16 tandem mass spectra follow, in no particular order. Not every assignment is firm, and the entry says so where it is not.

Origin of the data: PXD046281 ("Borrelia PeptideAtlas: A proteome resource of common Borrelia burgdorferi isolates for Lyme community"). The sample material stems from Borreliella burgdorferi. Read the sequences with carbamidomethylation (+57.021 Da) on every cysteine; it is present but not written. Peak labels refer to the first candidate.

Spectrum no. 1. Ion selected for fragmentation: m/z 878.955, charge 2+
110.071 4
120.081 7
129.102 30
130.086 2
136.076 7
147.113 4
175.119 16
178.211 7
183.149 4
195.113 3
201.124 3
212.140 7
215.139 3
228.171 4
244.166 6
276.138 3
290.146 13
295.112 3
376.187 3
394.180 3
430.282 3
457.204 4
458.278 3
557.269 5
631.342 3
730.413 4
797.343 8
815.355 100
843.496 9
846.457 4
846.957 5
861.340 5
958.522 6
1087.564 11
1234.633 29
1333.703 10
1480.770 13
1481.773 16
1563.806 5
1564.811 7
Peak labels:
y10	1234.633
y1	175.119
y12 13C	1481.773
y2	290.146
y12	1480.770
y9	1087.564
y11	1333.703
y7	843.496
immonium F	120.081
b2-CH4SO	212.140
y13-CH4SO 13C	1564.811
y8	958.522
y13-CH4SO	1563.806
precursor-CH4SO^2 13C	846.957
precursor-CH4SO^2	846.457
y6	730.413
y5	631.342
int M(ox)FV	394.180
int VFE	376.187
b2	276.138
b4-CH4SO	458.278
Ranking:
1. KM(ox)FVFEDIVLLDDR as its M+1 isotope - almost certain
Explained intensity: 47%
Neutral mass: 1755.895 Da (M+1 peak)

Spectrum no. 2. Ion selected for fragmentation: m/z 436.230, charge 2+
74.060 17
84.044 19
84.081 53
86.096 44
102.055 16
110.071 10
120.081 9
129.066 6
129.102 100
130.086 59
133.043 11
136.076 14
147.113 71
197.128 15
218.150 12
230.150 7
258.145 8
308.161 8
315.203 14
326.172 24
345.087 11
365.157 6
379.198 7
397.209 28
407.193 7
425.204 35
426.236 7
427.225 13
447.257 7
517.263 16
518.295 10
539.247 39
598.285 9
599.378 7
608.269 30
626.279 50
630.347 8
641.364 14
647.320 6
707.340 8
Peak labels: -
Ranking: not identified
Neutral mass: 870.445 Da

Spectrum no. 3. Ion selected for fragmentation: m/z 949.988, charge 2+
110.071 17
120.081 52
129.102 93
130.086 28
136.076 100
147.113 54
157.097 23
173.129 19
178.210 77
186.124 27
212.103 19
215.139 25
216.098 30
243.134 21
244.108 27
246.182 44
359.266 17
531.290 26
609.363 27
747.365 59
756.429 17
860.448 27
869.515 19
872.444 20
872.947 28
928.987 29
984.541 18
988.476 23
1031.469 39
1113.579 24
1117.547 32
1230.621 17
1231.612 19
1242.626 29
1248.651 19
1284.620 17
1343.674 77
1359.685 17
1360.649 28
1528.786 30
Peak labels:
immonium Y	136.076
y1-H2O	129.102
y11	1343.674
y1	147.113
immonium F	120.081
y2	246.182
int SQ	216.098
y13	1528.786
y10	1242.626
y15^2 13C	872.947
y1-NH3	130.086
int GK	186.124
y5	609.363
a2	215.139
y9	1113.579
b2	243.134
y15^2	872.444
y7	869.515
y8	984.541
y3	359.266
y6	756.429
Ranking:
1. (ac)-LSQGKTEEDLFSYIVK - almost certain
Explained intensity: 59%
Neutral mass: 1897.961 Da

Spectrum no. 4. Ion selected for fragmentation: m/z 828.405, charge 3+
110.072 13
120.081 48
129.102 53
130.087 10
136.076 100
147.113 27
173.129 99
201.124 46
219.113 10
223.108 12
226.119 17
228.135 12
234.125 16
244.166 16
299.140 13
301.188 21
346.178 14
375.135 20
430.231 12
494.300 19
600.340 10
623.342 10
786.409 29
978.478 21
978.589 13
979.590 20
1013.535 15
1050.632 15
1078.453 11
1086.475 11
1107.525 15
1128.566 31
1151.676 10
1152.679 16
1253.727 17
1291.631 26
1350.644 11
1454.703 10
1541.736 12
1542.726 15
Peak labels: -
Ranking: no confident match
Neutral mass: 2482.193 Da

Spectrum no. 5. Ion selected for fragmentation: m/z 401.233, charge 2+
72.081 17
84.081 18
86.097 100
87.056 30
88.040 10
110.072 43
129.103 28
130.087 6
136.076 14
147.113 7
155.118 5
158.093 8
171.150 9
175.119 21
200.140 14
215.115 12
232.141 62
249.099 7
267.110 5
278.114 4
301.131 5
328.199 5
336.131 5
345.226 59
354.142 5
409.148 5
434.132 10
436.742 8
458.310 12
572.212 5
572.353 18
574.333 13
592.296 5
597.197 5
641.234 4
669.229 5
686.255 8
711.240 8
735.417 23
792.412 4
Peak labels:
immonium L/I	86.097
y2	232.141
y3	345.226
y1	175.119
immonium K-NH3	84.081
a2	200.140
y6	574.333
y2-NH3	215.115
y1-NH3	158.093
y3-NH3	328.199
Ranking:
1. (ac)-KGGTALGR - almost certain
Explained intensity: 49%
Neutral mass: 800.451 Da

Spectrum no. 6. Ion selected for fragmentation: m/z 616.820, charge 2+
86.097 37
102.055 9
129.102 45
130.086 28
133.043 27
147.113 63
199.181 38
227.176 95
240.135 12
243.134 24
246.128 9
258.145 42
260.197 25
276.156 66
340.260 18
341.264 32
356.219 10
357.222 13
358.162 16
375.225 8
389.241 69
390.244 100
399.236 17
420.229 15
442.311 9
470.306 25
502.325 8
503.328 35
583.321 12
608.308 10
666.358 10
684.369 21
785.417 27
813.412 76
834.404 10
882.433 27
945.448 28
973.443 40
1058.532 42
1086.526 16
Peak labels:
b7	813.412
y1	147.113
y1-H2O	129.102
a9	1058.532
b8	973.443
immonium L/I	86.097
a8	945.448
y1-NH3	130.086
immonium C(cam)	133.043
a7	785.417
y2	260.197
b6	684.369
b3	399.236
b9	1086.526
y3	420.229
b5	583.321
b6-H2O	666.358
y7	834.404
precursor-NH3^2	608.308
immonium E	102.055
Ranking:
1. RELPSTECLK - almost certain
Explained intensity: 46%
Neutral mass: 1231.625 Da

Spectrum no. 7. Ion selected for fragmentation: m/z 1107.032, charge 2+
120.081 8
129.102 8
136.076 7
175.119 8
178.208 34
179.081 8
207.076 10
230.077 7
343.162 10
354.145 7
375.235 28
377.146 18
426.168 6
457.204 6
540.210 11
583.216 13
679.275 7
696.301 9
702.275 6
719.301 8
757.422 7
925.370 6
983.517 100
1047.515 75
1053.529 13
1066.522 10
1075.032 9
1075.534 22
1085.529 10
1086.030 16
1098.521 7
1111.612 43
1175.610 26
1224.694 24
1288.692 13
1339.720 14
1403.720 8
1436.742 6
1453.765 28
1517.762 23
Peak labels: -
Ranking: unknown
Neutral mass: 2212.049 Da

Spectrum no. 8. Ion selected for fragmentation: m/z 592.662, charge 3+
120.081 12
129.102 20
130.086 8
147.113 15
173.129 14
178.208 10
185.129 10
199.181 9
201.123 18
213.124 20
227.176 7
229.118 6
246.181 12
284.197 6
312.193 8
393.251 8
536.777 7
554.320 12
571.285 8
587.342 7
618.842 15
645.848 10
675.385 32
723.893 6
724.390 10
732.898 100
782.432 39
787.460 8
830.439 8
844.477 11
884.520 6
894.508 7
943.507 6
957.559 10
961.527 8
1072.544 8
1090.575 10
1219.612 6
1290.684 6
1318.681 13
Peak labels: -
Ranking: unassigned
Neutral mass: 1774.964 Da

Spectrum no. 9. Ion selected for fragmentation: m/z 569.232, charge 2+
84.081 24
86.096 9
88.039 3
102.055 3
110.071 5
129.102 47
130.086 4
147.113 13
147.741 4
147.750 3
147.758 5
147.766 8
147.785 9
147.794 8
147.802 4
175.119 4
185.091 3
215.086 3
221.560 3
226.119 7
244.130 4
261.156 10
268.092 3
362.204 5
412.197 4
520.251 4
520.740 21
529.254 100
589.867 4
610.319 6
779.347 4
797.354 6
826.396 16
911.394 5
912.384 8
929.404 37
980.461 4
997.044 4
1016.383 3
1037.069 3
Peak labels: -
Ranking: none found
Neutral mass: 1136.449 Da

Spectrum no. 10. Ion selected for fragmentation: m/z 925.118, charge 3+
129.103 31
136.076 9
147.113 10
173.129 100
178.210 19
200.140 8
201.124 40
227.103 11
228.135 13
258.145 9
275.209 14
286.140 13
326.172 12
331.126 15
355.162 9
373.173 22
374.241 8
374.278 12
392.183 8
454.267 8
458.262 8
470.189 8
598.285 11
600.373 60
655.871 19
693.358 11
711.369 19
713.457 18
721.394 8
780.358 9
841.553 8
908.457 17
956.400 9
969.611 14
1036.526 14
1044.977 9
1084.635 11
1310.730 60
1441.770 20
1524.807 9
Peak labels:
a2	173.129
y5	600.373
y11	1310.730
b2	201.124
y1-H2O	129.103
b4	373.173
y12	1441.770
y11^2	655.871
int PEDQKL	711.369
y6	713.457
y2	275.209
y8	969.611
int LN	228.135
int LGD	286.140
y3	374.278
int PEV	326.172
int PE	227.103
int PEDQK	598.285
y9	1084.635
y1	147.113
b4-H2O	355.162
b3	258.145
y13-CH4SO	1524.807
y7	841.553
int PEDQ	470.189
y12^2	721.394
int LN-CO	200.140
int PEVK	454.267
Ranking:
1. SLGDLNNDENLM(ox)MPEDQKLPEVKK - highly likely
Explained intensity: 81%
Neutral mass: 2772.332 Da

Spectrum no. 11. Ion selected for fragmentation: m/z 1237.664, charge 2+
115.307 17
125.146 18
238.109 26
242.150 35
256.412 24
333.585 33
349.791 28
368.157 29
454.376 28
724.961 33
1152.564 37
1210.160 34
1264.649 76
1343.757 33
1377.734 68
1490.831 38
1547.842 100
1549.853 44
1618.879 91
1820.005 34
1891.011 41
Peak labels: -
Ranking: unidentified
Neutral mass: 2473.313 Da

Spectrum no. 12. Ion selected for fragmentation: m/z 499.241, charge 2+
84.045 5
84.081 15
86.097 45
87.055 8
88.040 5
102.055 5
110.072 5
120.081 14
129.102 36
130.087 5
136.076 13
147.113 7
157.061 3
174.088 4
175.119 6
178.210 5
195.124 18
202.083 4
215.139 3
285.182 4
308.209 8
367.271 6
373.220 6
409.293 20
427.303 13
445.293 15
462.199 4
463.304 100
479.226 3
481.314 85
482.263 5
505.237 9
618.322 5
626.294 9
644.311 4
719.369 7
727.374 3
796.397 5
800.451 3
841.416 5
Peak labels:
immonium L/I	86.097
immonium Y	136.076
y5	505.237
y7	719.369
y1	175.119
immonium E	102.055
y6	618.322
immonium E-H2O	84.045
Ranking:
1. (ac)-AYTLSGGER as its M+2 isotope - highly likely
Explained intensity: 18%
Neutral mass: 996.467 Da (M+2 peak)

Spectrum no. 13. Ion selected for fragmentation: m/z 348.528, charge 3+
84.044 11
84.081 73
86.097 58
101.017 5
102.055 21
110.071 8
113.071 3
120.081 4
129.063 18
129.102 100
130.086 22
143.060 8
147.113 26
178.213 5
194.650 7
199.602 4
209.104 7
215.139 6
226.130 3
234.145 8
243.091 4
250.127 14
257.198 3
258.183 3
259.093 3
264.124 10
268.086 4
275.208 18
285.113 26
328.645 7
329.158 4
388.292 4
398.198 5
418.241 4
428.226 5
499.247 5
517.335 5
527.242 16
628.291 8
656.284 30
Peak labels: -
Ranking: unknown
Neutral mass: 1042.562 Da

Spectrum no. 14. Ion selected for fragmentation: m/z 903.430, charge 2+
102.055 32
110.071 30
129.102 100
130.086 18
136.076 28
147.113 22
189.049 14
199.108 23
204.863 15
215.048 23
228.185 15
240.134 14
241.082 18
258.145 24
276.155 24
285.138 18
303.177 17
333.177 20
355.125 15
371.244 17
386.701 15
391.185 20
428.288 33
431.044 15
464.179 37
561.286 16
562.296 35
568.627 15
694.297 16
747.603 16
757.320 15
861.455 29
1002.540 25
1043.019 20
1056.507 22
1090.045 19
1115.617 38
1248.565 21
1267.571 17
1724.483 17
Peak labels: -
Ranking: no confident match
Neutral mass: 1804.845 Da

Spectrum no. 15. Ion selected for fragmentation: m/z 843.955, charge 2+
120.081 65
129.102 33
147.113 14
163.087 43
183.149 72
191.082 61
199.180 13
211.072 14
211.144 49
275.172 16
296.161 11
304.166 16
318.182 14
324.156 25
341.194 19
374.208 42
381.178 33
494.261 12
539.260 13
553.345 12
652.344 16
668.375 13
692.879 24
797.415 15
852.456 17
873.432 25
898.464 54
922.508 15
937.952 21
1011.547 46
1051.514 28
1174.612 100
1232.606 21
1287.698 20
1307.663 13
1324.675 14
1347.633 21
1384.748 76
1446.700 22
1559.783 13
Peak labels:
y10	1174.612
y12	1384.748
int IP-CO	183.149
immonium F	120.081
y8	898.464
int IP	211.144
y9	1011.547
int PIY	374.208
y1-H2O	129.102
y12^2	692.879
y11	1287.698
y3	341.194
y7	797.415
y1	147.113
y6	668.375
y5	553.345
Ranking:
1. (ac)-FIPIYITEDLVGHK - almost certain
Explained intensity: 57%
Neutral mass: 1685.895 Da

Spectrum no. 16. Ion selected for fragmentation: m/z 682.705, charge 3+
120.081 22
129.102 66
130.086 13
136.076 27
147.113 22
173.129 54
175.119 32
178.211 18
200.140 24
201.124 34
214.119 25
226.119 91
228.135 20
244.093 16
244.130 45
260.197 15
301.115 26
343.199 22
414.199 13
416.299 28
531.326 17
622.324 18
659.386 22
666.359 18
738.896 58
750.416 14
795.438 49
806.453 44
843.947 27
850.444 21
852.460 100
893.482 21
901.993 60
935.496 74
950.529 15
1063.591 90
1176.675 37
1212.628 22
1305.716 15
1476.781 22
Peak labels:
y14^2	852.460
y8	1063.591
y7	935.496
y15^2	901.993
y12^2	738.896
y13^2	795.438
y6	806.453
y9	1176.675
y1	175.119
y3	416.299
y14-NH3^2	843.947
int GNE	301.115
int VN	214.119
y3-NH3^2	200.140
y12	1476.781
y5	659.386
immonium F	120.081
y15-NH3^2	893.482
int NL	228.135
y4	531.326
int NE	244.093
y10	1305.716
int LGNE	414.199
Ranking:
1. (ac)-SIVNLGNEIKEFQDIKR as its M+1 isotope - highly likely
Explained intensity: 62%
Neutral mass: 2045.093 Da (M+1 peak)